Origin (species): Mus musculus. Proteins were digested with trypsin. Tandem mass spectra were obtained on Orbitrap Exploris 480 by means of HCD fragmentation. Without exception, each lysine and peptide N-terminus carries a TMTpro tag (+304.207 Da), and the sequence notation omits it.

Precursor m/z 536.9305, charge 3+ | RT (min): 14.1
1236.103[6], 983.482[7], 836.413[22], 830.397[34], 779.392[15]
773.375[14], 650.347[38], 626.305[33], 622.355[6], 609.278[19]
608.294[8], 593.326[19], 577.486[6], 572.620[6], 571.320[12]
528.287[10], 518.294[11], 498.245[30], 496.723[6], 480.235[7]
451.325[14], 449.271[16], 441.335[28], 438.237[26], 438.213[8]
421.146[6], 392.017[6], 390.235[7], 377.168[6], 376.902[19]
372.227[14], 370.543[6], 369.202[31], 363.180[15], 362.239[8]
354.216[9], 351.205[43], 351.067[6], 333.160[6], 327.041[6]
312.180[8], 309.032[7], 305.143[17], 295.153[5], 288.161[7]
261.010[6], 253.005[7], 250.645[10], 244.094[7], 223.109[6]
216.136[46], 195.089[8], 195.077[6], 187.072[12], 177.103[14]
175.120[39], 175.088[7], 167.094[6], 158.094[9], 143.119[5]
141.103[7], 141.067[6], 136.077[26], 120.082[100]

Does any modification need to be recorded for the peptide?
No, none to report.

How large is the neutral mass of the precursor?
(m/z − 1.00728) × 3 = 1607.770 Da.

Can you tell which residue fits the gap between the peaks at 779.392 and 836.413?
The peaks are 57.021 apart, matching glycine (G) with residue mass 57.021.

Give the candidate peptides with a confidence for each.
1. GSSGGEGFQEGHR [99%]

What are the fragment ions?
120.082: imm(F)
158.094: y1-NH3
167.094: internal-GH-CO
175.120: y1
187.072: internal-GE
195.089: internal-GH
244.094: internal-GGE
295.153: y2-NH3
305.143: y5-NH3++
312.180: y2
333.160: internal-GFQ
362.239: b1
369.202: y3
449.271: b2
480.235: y4-H2O
498.245: y4
518.294: b3-H2O
593.326: b4
608.294: y5-H2O
609.278: y5-NH3
622.355: a5
626.305: y5
650.347: b5
773.375: y6
779.392: b6
830.397: y7
836.413: b7
983.482: b8

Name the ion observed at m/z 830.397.
The ion y7 accounts for m/z 830.397: the last 7 residues (GFQEGHR), charge 1+.

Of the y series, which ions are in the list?
y1, y2, y3, y4, y5, y6 and y7.

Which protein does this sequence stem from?
Uncharacterized protein (A0ABJ3HKK3), residues 266 to 278.